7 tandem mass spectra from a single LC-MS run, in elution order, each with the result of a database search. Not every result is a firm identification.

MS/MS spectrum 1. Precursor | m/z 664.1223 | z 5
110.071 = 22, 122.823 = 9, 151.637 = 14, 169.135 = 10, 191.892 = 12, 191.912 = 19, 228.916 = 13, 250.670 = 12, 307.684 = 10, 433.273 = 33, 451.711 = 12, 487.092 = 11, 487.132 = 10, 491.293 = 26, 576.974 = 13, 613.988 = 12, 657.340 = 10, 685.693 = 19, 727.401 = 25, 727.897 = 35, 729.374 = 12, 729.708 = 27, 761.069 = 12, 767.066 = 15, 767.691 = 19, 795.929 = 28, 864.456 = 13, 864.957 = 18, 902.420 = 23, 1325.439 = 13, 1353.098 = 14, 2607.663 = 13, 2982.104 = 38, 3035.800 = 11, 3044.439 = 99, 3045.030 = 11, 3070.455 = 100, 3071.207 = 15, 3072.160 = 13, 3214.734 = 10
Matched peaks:
ion	m/z
y(16)++	727.401
y(17)++	795.929
y(18)++	864.456
y(21)+++	685.693
y(22)+++	729.374
y(23)+++	767.066
b(1)	433.273
imm(H)	110.071
y(16)++ iso1	727.897
y(22)+++ iso1	729.708
y(18)++ iso1	864.957
Peptide: [TMTpro]-QS[Phospho]SDSELMAQQHHAASTGLASAAGPARPR - 0.40; else [TMTpro]-QSS[Phospho]DSELMAQQHHAASTGLASAAGPARPR - 0.35; else [TMTpro]-QSSDS[Phospho]ELMAQQHHAASTGLASAAGPARPR - 0.15
Localization is not certain.

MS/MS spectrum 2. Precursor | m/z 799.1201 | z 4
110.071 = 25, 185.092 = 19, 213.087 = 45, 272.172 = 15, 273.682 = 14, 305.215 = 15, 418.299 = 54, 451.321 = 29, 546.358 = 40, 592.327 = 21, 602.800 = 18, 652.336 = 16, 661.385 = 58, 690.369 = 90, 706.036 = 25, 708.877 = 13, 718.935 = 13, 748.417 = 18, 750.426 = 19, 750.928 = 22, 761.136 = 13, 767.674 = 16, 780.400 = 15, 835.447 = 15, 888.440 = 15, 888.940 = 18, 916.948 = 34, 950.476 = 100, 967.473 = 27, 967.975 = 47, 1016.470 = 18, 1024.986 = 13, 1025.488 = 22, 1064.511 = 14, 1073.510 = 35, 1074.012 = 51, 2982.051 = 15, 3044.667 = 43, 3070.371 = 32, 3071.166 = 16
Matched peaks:
ion	m/z
y(2)	272.172
y(6)	690.369
y(18)++	1016.470
b(1)	418.299
b(2)	546.358
b(3)	661.385
b(4)	748.417
b(5)	835.447
b(6)	950.476
y(14)-H3PO4++	780.400
y(16)-H3PO4++	888.440
y(17)-H3PO4++	916.948
y(18)-H3PO4++	967.473
y(19)-H3PO4++	1024.986
y(20)-H3PO4++	1073.510
internal SP	185.092
internal DP	213.087
imm(H)	110.071
tag ion	305.215
y(16)-H3PO4++ iso1	888.940
y(18)-H3PO4++ iso1	967.975
y(19)-H3PO4++ iso1	1025.488
y(20)-H3PO4++ iso1	1074.012
Peptide: [TMTpro]-LQDSSDPDTGSEEEVSSRLS[Phospho]PPHSPR - 0.75; else [TMTpro]-LQDSSDPDTGSEEEVSS[Phospho]RLSPPHSPR - 0.10; else [TMTpro]-LQDSSDPDTGSEEEVS[Phospho]SRLSPPHSPR - 0.10
Localization is not certain.

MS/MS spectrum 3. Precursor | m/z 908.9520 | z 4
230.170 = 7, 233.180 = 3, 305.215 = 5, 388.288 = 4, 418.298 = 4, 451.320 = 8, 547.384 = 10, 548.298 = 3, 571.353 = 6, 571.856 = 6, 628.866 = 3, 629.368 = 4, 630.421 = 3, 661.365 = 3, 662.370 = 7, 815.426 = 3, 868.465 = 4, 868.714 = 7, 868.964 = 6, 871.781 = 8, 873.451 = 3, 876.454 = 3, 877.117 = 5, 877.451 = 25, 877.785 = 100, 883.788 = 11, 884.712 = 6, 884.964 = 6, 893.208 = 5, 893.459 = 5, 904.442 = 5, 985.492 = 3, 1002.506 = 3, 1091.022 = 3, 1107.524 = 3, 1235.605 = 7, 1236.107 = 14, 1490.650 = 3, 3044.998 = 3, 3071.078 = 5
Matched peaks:
ion	m/z
y(1)	451.320
y(4)++	547.384
b(2)	548.298
y(6)-H3PO4++	630.421
precursor-H2O++++	904.442
tag ion	305.215
Peptide: [TMTpro]-QDEM[Oxidation]DESDDDLDDK[TMTpro]PS[Phospho]PIK[TMTpro]K[TMTpro] - 0.60

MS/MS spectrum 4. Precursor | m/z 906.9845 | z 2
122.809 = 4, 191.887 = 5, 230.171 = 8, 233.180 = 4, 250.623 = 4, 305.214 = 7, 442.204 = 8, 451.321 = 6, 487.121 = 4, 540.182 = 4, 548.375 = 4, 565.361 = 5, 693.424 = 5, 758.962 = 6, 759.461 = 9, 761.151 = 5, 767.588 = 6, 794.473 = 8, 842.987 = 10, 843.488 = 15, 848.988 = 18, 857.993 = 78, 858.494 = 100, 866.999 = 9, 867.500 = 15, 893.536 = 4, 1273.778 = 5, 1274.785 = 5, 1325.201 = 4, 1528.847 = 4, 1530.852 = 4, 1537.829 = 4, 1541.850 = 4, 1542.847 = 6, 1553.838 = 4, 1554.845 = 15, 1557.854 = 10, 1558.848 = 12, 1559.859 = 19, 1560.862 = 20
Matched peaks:
ion	m/z
y(1)	451.321
y(2)	565.361
y(4)	693.424
y(5)	794.473
y(6)	893.536
y(10)	1273.778
y(12)++	758.962
b(4)	540.182
b(4)-H3PO4	442.204
precursor-H3PO4++	857.993
tag ion	305.214
y(12)++ iso1	759.461
precursor-H3PO4++ iso1	858.494
y(10) iso1	1274.785
Peptide: [Acetyl]-SS[Phospho]SRPVALVTGANK[TMTpro] - 0.55; else [Acetyl]-S[Phospho]SSRPVALVTGANK[TMTpro] - 0.35; else [Acetyl]-SSS[Phospho]RPVALVTGANK[TMTpro] - 0.05
Localization is not certain.

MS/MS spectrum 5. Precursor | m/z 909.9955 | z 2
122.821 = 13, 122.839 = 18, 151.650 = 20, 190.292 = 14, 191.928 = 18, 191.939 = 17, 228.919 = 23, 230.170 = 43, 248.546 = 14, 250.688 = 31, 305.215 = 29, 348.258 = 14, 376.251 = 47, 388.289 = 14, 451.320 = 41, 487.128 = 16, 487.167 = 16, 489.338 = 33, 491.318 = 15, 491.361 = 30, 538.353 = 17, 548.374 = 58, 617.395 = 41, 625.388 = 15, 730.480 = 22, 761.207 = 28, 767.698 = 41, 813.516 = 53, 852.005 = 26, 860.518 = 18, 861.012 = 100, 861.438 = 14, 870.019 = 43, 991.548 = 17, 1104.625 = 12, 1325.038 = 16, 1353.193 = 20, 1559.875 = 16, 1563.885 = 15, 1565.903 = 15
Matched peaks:
ion	m/z
y(1)	451.320
y(2)	538.353
y(3)	625.388
b(1)	376.251
b(2)	489.338
b(3)	617.395
b(4)	730.480
y(7)-H3PO4	991.548
y(8)-H3PO4	1104.625
b(5)-H3PO4	813.516
a(1)	348.258
precursor-H3PO4++	861.012
tag ion	305.215
Peptide: [TMTpro]-AIQLT[Phospho]PGESSK[TMTpro] - 0.99

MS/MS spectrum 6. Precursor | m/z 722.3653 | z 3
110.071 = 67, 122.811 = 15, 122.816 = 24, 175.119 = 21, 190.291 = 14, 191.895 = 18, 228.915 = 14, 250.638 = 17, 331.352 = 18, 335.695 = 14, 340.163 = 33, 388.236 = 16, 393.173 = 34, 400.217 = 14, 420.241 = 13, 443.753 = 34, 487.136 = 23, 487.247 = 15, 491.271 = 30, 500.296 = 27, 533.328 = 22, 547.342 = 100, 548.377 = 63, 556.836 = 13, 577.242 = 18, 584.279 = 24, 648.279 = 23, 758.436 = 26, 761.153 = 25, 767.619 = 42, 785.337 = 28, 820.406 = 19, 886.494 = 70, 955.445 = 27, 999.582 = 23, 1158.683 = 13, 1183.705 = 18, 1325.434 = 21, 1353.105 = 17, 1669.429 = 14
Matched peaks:
ion	m/z
y(1)	175.119
b(2)	547.342
b(5)	758.436
b(6)	886.494
b(7)	999.582
b(9)	1183.705
y(5)-H3PO4	577.242
y(6)-H3PO4	648.279
y(7)-H3PO4	785.337
y(7)-H3PO4++	393.173
y(9)-H3PO4	955.445
internal PGGQ	340.163
imm(H)	110.071
Peptide: [TMTpro]-ELPGGQLLAVHAGS[Phospho]M[Oxidation]ER - 0.99

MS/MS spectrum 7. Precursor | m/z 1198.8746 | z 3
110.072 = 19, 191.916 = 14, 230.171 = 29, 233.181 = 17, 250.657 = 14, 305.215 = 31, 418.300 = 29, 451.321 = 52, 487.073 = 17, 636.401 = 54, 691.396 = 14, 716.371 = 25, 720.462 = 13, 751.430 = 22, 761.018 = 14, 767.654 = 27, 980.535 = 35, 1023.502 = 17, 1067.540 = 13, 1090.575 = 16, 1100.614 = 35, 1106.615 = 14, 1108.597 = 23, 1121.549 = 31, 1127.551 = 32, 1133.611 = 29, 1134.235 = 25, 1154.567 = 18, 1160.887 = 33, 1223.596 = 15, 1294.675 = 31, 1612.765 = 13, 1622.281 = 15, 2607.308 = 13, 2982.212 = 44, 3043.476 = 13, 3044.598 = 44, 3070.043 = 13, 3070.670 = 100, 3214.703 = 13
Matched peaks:
ion	m/z
y(1)	451.321
y(3)	636.401
y(4)	751.430
y(6)	980.535
y(7)	1108.597
y(8)	1294.675
y(9)++	716.371
b(1)	418.300
b(4)	691.396
b(8)	1067.540
b(9)	1154.567
y(7)-H2O	1090.575
b(10)-H2O	1223.596
imm(H)	110.072
tag ion	305.215
Peptide: [TMTpro]-LGSETGSMSSIS[Phospho]S[Phospho]AEQFHWQTQDGQK[TMTpro] - 0.30; else [TMTpro]-LGSETGSMSS[Phospho]IS[Phospho]SAEQFHWQTQDGQK[TMTpro] - 0.30; else [TMTpro]-LGSETGSMSS[Phospho]ISS[Phospho]AEQFHWQTQDGQK[TMTpro] - 0.25
Localization is not certain.

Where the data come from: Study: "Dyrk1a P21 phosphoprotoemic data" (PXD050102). Organism: Mus musculus. Sample conditions: material: whole brain; time: postnatal day 21; extract: phosphopeptide immunoaffinity enrichment. The digestion used trypsin. Instrument: Orbitrap Fusion (fragmentation by HCD).